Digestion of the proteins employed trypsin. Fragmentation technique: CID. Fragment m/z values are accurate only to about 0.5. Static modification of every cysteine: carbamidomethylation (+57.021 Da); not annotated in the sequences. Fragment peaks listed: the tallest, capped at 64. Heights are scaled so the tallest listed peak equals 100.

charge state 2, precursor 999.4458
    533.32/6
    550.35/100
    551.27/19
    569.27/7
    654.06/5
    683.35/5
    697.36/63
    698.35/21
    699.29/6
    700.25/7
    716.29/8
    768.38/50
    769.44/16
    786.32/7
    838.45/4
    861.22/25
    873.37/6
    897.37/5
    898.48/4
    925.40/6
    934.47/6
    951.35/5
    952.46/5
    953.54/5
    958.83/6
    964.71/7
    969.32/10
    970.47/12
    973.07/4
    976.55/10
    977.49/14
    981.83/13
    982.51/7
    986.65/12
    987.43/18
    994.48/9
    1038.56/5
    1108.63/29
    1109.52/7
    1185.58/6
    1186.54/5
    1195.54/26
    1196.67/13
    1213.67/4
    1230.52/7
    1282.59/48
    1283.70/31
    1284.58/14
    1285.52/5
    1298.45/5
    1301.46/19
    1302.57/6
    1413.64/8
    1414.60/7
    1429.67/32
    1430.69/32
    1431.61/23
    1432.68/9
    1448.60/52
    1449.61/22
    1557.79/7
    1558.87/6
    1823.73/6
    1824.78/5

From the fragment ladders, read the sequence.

The 2+ precursor ion, m/z 999.4458, has neutral mass 1996.877 Da.

y series | from C-terminus | start H2O + H+ (19.018):
y(n) 550.35: +531.33 = a gap, not read here
y(n) 697.36: +147.01 = F
y(n) 768.38: +71.02 = A
y(n) 897.37: +128.99 = E
y(n) 994.48: +97.11 = P
y(n) 1108.63: +114.15 = N
y(n) 1195.54: +86.91 = S
y(n) 1282.59: +87.05 = S
y(n) 1429.67: +147.08 = F
y(n) 1557.79: +128.12 = K/Q
Between the last y ion and the whole peptide (MH+): 440.09 = a gap, not read here

For the b series, read from the N-terminus and start from a proton (1.007):
b(n) 569.27: +568.26 = a gap, not read here
b(n) 716.29: +147.02 = F
b(n) 1230.52: +514.23 = a gap, not read here
b(n) 1301.46: +70.94 = A
b(n) 1448.60: +147.14 = F
b(n) 1823.73: +375.13 = a gap, not read here
Going from the last b ion to the whole peptide (MH+ minus water): 156.14 = R

Sequence with mass gaps: <gap 440.09>(K/Q)FSSNPEAF<gap 375.13>R.

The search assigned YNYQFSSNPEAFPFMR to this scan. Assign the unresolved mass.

440.09 = YNY (calculated 440.170)
375.13 = PFM (calculated 375.162)
Calculated mass 1996.878 Da; observed 1996.877 Da.

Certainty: very high, 99%
Fragment matches:
ion	m/z
y4-NH3	533.32
y4	550.35
b4	569.27
y5	697.36
b5	716.29
y6	768.38
y6 isotope	769.44
b6-NH3	786.32
y14++	861.22
b7-NH3	873.37
y7	897.37
y8-NH3	977.49
b8-NH3	987.43
y8	994.48
y9	1108.63
y9 isotope	1109.52
y10	1195.54
y10 isotope	1196.67
b10	1230.52
y11	1282.59
y11 isotope	1283.70
b11	1301.46
b11 isotope	1302.57
y12	1429.67
b12-H2O	1430.69
b12	1448.60
b12 isotope	1449.61
y13	1557.79
y13 isotope	1558.87
b15	1823.73
b15 isotope	1824.78